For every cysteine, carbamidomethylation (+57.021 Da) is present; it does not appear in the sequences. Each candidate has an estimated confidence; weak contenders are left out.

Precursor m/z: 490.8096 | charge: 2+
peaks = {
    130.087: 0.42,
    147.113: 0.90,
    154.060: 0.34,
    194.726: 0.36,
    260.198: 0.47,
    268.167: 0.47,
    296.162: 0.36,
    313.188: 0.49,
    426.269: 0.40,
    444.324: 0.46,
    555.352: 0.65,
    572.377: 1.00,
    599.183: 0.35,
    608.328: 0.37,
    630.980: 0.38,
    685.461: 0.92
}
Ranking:
  (pyro)-QAIIQAIIK (0.99)
PTMs: cyclisation to pyroglutamate on the N-terminus; Molecular formula: C46H81N11O12; Calculated monoisotopic mass: 979.6066 Da; Mass error: -2.0 ppm; Explained intensity: 74%; Cleavages seen: 5 of 8; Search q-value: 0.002; Protein's organism: Escherichia coli; Observed mass: 979.605 Da
Peak identities:
y1-NH3: 130.087
y1: 147.113
y2: 260.198
a3: 268.167
b3: 296.162
int. IQA: 313.188
y4: 444.324
y5-NH3: 555.352
y5: 572.377
y6: 685.461

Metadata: Species in the dataset: Escherichia coli and Saccharomyces cerevisiae. The sample: material: recombinant Trx-Pol32 RBM (aa 248-264) fusion protein expressed in E. coli; treatment: in vitro kinase reaction with TAP-tagged Rim11. Digestion enzyme: trypsin. The spectra come from Orbitrap Exploris 480, and fragmentation was by HCD.